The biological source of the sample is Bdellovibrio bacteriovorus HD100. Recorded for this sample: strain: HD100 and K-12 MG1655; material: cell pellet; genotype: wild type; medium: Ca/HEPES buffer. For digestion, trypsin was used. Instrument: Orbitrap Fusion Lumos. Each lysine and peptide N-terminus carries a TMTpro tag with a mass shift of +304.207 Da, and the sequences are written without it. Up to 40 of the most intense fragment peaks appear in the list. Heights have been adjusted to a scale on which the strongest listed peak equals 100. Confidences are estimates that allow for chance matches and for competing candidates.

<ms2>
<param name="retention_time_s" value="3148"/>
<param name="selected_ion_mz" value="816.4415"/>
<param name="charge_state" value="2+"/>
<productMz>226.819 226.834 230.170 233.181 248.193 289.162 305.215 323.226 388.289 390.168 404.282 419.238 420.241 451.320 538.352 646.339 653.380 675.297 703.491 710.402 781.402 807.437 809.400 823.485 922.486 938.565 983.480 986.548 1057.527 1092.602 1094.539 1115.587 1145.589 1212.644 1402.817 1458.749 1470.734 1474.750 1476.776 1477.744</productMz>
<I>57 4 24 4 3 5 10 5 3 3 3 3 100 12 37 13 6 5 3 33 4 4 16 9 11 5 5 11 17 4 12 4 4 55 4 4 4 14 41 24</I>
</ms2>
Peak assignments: y1 +K 451.320, y2 +S 538.352, y3 +D 653.380, y4 +G 710.402, y5 +L 823.485, y6 +Y 986.548, y7 +E 1115.587, y8 +P 1212.644, b1 +D 420.241, b3 +PE 646.339, b4 +Y 809.400, b5 +L 922.486, b7 +GD 1094.539, a4 781.402, prec-H2O^2 807.437, int(PEY) 390.168, int(PEYLGD) 675.297, cleaved tag 305.215
Peptide call: DPEYLGDSK
How sure: almost certain
PTMs: only the fixed ones
Precursor error: -0.9 ppm
Intensity explained: 59%
Protein's organism: Bdellovibrio bacteriovorus
Neutral mass: 1630.868 Da